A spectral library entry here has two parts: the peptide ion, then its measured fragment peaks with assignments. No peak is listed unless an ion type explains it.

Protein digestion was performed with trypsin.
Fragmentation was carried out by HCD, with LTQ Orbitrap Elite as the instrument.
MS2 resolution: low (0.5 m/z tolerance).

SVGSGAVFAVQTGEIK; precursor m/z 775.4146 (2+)
[159.08,52] <a2> / [187.10,23] <b2> / [216.09,8] <a3> / [244.14,12] <b3> / [260.19,7] <y2> / [370.10,10] <b5-H2O>
[372.18,11] <y3-NH3> / [389.37,10] <y3> / [423.22,11] <y8++> / [431.20,8] <a6> / [441.24,30] <b6-H2O> / [446.27,14] <y4>
[459.24,11] <b6> / [530.30,8] <a7 or y5-NH3> / [540.30,10] <b7-H2O> / [546.52,6] <y10++> / [547.31,21] <y5> / [558.40,7] <b7>
[658.30,8] <y6-NH3> / [675.43,16] <y6> / [845.56,42] <y8> / [846.59,15] <y8 M+1> / [992.63,100] <y9> / [993.61,32] <y9 M+1>
[1091.67,43] <y10> / [1092.65,23] <y10 M+1> / [1162.80,12] <y11> / [1163.70,8] <y11 M+1> / [1219.76,13] <y12> / [1220.75,8] <y12 M+1>
[1290.78,15] <b14> / [1291.71,10] <b14 M+1> / [1363.85,23] <y14> / [1364.80,11] <y14 M+1>
How sure: 0.99

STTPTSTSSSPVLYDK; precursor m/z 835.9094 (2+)
[171.09,41] <b2-H2O> / [262.15,32] <y2 or a3> / [272.18,56] <b3-H2O> / [425.26,20] <y3> / [538.44,34] <y4> / [691.67,100] <y13++>
[716.41,12] <y6-H2O> / [742.14,46] <y14++> / [908.42,29] <y8> / [995.59,20] <y9> / [996.57,14] <y9 M+1> / [1096.60,38] <y10>
[1097.62,31] <y10 M+1> / [1183.69,39] <y11> / [1184.67,27] <y11 M+1> / [1284.69,19] <y12> / [1381.78,45] <y13>
How sure: 0.99